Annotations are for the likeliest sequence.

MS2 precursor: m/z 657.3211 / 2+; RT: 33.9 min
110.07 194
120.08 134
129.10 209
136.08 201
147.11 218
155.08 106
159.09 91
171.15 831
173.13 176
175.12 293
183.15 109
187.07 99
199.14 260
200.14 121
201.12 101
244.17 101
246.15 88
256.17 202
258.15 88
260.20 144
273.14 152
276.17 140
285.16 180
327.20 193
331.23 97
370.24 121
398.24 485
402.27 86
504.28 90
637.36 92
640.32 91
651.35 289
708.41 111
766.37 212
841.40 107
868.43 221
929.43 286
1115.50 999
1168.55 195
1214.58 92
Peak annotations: y(1) +R at 175.12; y(2) +T at 276.17; y(4) +VE at 504.28; y(5) +F at 651.35; y(6) +D at 766.37; y(7) +Y at 929.43; y(9) +GE at 1115.50; y(10) +V at 1214.58; b(2) +VV at 199.14; b(3) +G at 256.17; a(2) at 171.15; internal GE at 187.07; immonium F at 120.08; immonium Y at 136.08
Candidates, best first: {"VVGEYDFVETR": "99%"}
Mods: none
Molecular formula: C59H88N14O20
Calculated mass: 1312.6299 Da
Precursor error: -1.7 ppm
Matched intensity: 52%
Bonds covered: 9 of 10
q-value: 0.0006
Protein match: Aminopeptidase (NPEPPS, E1BP91)
Protein positions: 251-261
Peptide ends: one end was not made by the enzyme

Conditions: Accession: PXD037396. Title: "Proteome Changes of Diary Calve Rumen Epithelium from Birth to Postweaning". The sample analysed here came from Bos taurus. Recorded for this sample: strain: Holstein; material: rumen epithelium. The digestion used trypsin. Instrument: Q Exactive HF (fragmentation by HCD).